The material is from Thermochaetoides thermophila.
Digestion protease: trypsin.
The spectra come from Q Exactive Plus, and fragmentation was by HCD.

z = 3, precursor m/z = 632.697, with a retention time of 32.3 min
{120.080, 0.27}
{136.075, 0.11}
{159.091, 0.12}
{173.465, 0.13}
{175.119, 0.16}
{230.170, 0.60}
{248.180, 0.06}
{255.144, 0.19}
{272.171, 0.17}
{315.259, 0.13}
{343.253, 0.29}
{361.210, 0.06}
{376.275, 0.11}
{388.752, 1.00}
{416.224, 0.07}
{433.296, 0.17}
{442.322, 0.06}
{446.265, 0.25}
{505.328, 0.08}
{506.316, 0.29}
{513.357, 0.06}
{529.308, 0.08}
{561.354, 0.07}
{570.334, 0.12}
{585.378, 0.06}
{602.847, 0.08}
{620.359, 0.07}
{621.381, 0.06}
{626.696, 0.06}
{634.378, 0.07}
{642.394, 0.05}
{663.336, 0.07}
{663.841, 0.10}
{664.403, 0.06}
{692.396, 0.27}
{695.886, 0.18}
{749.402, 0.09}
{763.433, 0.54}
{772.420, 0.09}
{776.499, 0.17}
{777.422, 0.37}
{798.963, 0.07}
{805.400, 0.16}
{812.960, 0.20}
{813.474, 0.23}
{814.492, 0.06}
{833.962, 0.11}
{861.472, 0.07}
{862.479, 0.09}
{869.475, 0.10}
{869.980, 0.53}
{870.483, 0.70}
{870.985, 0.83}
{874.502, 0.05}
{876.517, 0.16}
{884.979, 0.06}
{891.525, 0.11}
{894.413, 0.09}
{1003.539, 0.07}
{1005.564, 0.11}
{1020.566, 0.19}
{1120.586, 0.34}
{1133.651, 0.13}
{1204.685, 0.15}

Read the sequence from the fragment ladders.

The precursor, m/z 632.697 with charge state 3+, has neutral mass 1895.069 Da.

y series | from C-terminus | start H2O + H+ (19.018):
y1 175.119: +156.101 = R
y2 272.171: +97.052 = P
y4 776.499: +504.328 = a gap, perhaps F + K(+229.16)
y5 891.525: +115.026 = D
y6 1020.566: +129.041 = E
y7 1133.651: +113.085 = L/I
y8 1204.685: +71.034 = A
From the last y ion to the whole peptide (MH+): 691.39 = an open gap

b ions, from the N-terminus, starting at a proton (1.007):
b1 343.253: +342.246 = L/I with the terminal +229.16
b2 506.316: +163.063 = Y
b3 692.396: +186.080 = W
b4 763.433: +71.037 = A
b5 876.517: +113.084 = L/I
b6 1005.564: +129.047 = E
b7 1120.586: +115.022 = D

Putting the steps together: (+229.16)-LYWALED[504.328 Da]PR. This is not a full sequence. Any L could be I.

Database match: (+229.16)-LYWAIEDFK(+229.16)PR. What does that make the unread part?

504.328 = FK(+229.16) (calculated 504.326)
Calculated mass 1895.071 Da; observed 1895.069 Da.

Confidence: very strong
Peak labels:
y1 175.119
y2 272.171
y4 776.499
y4^2 388.752
y5 891.525
y5^2 446.265
y6 1020.566
y7 1133.651
y8 1204.685
y8^2 602.847
y9^2 695.886
y10^2 777.422
b1 343.253
b2 506.316
b3 692.396
b4 763.433
b5 876.517
b6 1005.564
b7 1120.586
b9^2 812.960
y2-NH3 255.144
y5-NH3 874.502
y6-NH3 1003.539
a1 315.259
a3 664.403
precursor-H2O^3 626.696
int DFK(+229.16) 620.359
int EDFK(+229.16) 749.402
imm. F 120.080
imm. Y 136.075
imm. W 159.091
tag ion 230.170